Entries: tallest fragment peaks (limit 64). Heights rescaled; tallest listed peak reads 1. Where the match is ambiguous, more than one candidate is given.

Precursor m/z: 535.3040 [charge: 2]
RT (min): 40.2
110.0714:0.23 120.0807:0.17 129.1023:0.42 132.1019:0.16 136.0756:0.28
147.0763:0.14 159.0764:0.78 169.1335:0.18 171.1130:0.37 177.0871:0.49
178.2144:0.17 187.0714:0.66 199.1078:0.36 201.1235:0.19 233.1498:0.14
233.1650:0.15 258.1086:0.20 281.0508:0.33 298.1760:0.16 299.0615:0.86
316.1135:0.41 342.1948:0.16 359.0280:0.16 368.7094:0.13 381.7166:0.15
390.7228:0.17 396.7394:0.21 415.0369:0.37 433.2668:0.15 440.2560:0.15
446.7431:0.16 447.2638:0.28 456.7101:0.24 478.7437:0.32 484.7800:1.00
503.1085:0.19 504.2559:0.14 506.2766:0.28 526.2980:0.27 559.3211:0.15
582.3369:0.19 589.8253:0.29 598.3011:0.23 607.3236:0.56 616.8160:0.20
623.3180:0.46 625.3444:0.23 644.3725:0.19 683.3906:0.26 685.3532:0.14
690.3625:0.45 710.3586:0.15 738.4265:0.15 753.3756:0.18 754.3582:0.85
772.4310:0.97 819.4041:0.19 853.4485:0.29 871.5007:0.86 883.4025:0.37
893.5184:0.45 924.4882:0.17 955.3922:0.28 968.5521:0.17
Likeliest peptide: TPVQRTPLSA [very high]
Elemental formula: C46H80N14O15; Mass error: +0.6 ppm; Matched intensity: 35%; Backbone bonds with an ion: 8 of 9; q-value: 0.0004; Observed mass: 1068.593 Da; Stretches of unproven order: S9-A10
Peak assignments:
110.0714:0.23 [?] 120.0807:0.17 [?] 129.1023:0.42 [?] 132.1019:0.16 [?] 136.0756:0.28 [?]
147.0763:0.14 [?] 159.0764:0.78 [y_2-H2O] 169.1335:0.18 [?] 171.1130:0.37 [a_2] 177.0871:0.49 [y_2]
178.2144:0.17 [?] 187.0714:0.66 [?] 199.1078:0.36 [b_2] 201.1235:0.19 [?] 233.1498:0.14 [?]
233.1650:0.15 [?] 258.1086:0.20 [?] 281.0508:0.33 [?] 298.1760:0.16 [b_3] 299.0615:0.86 [?]
316.1135:0.41 [?] 342.1948:0.16 [b_6 2+] 359.0280:0.16 [?] 368.7094:0.13 [?] 381.7166:0.15 [b_7-H2O 2+]
390.7228:0.17 [b_7 2+] 396.7394:0.21 [?] 415.0369:0.37 [?] 433.2668:0.15 [?] 440.2560:0.15 [?]
446.7431:0.16 [?] 447.2638:0.28 [b_8 2+] 456.7101:0.24 [?] 478.7437:0.32 [?] 484.7800:1.00 [y_9 2+]
503.1085:0.19 [?] 504.2559:0.14 [?] 506.2766:0.28 [?] 526.2980:0.27 [precursor-H2O 2+] 559.3211:0.15 [?]
582.3369:0.19 [b_5] 589.8253:0.29 [?] 598.3011:0.23 [?] 607.3236:0.56 [?] 616.8160:0.20 [?]
623.3180:0.46 [?] 625.3444:0.23 [?] 644.3725:0.19 [y_6] 683.3906:0.26 [?] 685.3532:0.14 [?]
690.3625:0.45 [?] 710.3586:0.15 [?] 738.4265:0.15 [?] 753.3756:0.18 [?] 754.3582:0.85 [?]
772.4310:0.97 [y_7] 819.4041:0.19 [?] 853.4485:0.29 [?] 871.5007:0.86 [y_8] 883.4025:0.37 [?]
893.5184:0.45 [b_8] 924.4882:0.17 [?] 955.3922:0.28 [?] 968.5521:0.17 [y_9]
Further peaks fit a co-eluting peptide: DAEM(ox)TTRMV [z=2] - b_2 (187.0714), b_3 (316.1135), y_4 (506.2766), y_5 (607.3236), y_6 (754.3582), y_7 (883.4025)

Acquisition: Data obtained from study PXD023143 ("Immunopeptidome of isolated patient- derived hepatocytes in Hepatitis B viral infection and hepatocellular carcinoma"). Material from Homo sapiens was analysed. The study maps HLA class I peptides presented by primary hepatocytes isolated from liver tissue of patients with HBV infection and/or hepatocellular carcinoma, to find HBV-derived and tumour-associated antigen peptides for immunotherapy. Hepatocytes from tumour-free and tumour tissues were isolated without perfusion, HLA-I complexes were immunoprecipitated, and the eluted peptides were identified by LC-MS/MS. Recorded for this sample: extract: HLA-I bound peptides (immunoprecipitation). The peptides were not produced by a protease digestion step. Fragmentation was carried out by HCD, with Orbitrap Fusion Lumos as the instrument.